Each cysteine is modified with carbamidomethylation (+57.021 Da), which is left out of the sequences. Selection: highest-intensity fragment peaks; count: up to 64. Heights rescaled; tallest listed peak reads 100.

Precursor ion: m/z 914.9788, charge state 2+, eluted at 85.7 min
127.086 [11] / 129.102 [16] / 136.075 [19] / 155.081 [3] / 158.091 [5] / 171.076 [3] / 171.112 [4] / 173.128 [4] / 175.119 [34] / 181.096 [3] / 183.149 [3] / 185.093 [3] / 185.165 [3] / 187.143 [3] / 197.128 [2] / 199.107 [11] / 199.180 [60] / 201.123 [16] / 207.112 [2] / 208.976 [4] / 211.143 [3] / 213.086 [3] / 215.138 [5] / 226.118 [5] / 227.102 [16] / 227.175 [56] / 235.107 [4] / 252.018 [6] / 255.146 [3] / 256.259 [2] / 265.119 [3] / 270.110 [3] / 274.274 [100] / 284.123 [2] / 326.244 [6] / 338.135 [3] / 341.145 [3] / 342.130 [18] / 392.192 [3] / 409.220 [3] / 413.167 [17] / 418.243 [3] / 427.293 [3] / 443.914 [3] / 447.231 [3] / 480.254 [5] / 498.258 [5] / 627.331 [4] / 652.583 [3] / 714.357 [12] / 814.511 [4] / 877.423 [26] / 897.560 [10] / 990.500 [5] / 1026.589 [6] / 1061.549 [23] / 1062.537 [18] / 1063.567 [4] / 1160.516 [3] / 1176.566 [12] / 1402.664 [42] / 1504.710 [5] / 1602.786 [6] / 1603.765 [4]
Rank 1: IIVTPEDAIYSFAFSR
Estimated confidence: 0.99
Modified residues: none | Calculated monoisotopic mass: 1827.9407 Da | Backbone bonds with an ion: 12 of 15 | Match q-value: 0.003 | From protein: Pantetheinase (VNN1, A0ABM5DM62) | Residues: 100-115 | Organism: Vicugna pacos | Neutral mass: 1827.943 Da | Termini: one end was not made by the enzyme | Order taken from the database: P5-E6, F14-S15
Ions assigned:
199.180 → a(2)
227.175 → b(2)
1402.664 → y(12)
175.119 → y(1)
877.423 → y(7)
1061.549 → y(9)
136.075 → imm. Y
342.130 → int(PED)
413.167 → int(PEDA)
201.123 → int(VT)
227.102 → int(PE)
714.357 → y(6)
1176.566 → y(10)
199.107 → int(TP)
326.244 → b(3)
1602.786 → y(14)
990.500 → y(8)
158.091 → y(1)-NH3
480.254 → y(4)
171.112 → int(TP-CO)
627.331 → y(5)
173.128 → int(VT-CO)
235.107 → int(SF)
427.293 → b(4)
409.220 → y(3)
392.192 → y(3)-NH3
181.096 → int(TP-H2O)
207.112 → int(SF-CO)

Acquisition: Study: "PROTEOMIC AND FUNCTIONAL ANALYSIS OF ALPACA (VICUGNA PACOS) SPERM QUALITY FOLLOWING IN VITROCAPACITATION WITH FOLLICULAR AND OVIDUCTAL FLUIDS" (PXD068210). Species of origin: Vicugna pacos. Conditions of this sample: material: follicular fluid; time: preovulatory (7-9 mm follicles). Proteolysis: trypsin. The fragmentation method was HCD, and the measurements were made on Q Exactive.